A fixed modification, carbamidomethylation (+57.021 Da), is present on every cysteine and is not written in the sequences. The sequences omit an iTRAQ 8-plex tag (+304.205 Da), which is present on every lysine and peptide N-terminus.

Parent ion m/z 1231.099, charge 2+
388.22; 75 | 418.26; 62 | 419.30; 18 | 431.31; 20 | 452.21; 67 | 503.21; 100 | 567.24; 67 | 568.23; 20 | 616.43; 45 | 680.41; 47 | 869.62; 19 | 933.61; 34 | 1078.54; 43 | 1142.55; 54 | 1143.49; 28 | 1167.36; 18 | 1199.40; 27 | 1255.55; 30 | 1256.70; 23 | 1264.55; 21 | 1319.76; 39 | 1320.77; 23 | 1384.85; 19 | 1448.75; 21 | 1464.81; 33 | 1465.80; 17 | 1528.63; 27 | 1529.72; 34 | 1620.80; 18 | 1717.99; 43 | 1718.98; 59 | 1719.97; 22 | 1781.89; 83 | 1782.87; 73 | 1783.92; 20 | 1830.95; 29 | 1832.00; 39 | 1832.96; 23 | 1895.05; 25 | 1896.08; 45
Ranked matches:
1) M[+15.9949]DLPGVSIADEGETGM[+15.9949]FSLR: 90%
Elemental formula: C97[13C]7H169N26[15N]O37S2
Cleavages seen: 6 of 19
Measured neutral mass: 2460.183 Da
Stretches of unproven order: P4-V6, S7-D10, G12-R20
Peak assignments: 1142.55 y10, 1528.63 y14, 1781.89 y17, 1895.05 y18, 452.21 b1, 567.24 b2, 680.41 b3, 933.61 b6, 1319.76 b10, 1448.75 b11, 568.23 b2 isotope, 1143.49 y10 isotope, 1320.77 b10 isotope, 1782.87 y17 isotope

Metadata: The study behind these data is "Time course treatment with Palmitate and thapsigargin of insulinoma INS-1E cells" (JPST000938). Derived from Rattus rattus. Sample conditions: material: INS-1E insulinoma cells; strain: INS-1E. Protease used: trypsin. Measured on LTQ Orbitrap Velos (CID). Fragment tolerance: 0.5 m/z.